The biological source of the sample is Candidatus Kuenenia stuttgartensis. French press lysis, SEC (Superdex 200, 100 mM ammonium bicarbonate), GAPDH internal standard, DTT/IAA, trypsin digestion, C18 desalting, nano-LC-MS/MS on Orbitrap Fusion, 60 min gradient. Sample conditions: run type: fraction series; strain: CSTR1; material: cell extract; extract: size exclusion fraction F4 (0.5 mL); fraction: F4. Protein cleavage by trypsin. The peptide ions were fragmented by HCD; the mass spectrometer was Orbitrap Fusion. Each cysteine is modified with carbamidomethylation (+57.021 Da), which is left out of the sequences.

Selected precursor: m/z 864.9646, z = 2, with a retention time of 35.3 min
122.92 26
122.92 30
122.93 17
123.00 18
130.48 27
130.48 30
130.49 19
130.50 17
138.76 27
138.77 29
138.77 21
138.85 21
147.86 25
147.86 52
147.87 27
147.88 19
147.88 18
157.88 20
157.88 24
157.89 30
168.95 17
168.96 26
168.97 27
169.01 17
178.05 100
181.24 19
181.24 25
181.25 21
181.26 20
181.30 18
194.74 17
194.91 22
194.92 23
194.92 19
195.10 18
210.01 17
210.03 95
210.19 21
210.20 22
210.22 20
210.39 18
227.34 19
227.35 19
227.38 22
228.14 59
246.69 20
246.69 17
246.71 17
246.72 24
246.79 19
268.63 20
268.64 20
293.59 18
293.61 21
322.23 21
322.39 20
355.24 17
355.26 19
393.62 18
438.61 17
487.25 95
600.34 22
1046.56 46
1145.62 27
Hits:
1. LNIDQVFADILPDQK | high
PTMs: none
Elemental formula: C78H125N19O25
Precursor mass error: +3.0 ppm
Share of listed intensity explained: 15%
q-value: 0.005
Fragment assignments: b2 at 228.14; y4 at 487.25; y5 at 600.34; y9 at 1046.56; y10 at 1145.62